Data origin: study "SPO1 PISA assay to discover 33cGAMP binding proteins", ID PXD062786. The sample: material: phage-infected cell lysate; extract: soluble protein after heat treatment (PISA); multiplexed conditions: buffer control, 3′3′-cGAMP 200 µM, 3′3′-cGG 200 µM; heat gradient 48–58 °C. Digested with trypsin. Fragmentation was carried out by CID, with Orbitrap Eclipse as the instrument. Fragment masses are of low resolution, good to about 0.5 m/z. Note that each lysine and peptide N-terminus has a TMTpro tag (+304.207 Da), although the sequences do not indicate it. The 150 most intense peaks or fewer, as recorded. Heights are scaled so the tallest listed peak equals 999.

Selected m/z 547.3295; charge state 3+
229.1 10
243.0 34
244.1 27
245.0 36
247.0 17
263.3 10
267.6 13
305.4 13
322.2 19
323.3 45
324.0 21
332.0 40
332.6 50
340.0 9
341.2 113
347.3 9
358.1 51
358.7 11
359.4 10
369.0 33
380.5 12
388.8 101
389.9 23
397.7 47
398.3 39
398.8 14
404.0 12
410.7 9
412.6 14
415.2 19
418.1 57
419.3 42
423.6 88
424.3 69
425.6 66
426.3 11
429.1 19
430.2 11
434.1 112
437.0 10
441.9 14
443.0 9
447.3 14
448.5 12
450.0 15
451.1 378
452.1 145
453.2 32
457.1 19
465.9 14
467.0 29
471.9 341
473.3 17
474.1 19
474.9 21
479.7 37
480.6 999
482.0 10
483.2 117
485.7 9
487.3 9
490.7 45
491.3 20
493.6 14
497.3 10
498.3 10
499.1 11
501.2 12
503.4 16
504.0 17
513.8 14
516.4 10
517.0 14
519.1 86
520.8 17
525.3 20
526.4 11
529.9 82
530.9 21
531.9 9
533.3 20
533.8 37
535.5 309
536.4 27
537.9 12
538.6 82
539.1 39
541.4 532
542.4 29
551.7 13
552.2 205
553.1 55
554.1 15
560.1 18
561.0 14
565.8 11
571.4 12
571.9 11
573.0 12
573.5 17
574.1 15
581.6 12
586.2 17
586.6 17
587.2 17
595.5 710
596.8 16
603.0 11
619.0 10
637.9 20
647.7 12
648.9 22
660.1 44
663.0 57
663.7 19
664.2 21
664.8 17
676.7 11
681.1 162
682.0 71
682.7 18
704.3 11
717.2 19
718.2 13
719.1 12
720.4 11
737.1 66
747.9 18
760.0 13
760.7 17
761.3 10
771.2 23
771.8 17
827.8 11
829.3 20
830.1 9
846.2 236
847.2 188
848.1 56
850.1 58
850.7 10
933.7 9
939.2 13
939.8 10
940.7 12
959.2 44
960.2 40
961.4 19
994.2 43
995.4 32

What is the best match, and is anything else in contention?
{"IELGEIETK": "fairly high"}

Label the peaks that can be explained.
451.1: y1
552.2: y2
681.1: y3
341.2: y3^2
397.7: y4^2
490.7: y6^2
418.1: b1
660.1: b3
846.2: b5
423.6: b5^2
480.6: b6^2
595.5: b8^2
434.1: y1-17
388.8: y4-18^2
535.5: b7-18^2
519.1: a2
538.6: y7-17^2 or y7-18^2
541.4: prec-18^3
452.1: y1 isotope
553.1: y2 isotope
682.0: y3 isotope

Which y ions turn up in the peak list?
y1, y2, y3, y4 and y6.

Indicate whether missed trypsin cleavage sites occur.
No site was missed.

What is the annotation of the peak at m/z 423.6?
The ion at m/z 423.6 is b5^2, corresponding to the first 5 residues (IELGE), charge 2+.

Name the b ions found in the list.
b1, b3, b5, b6 and b8.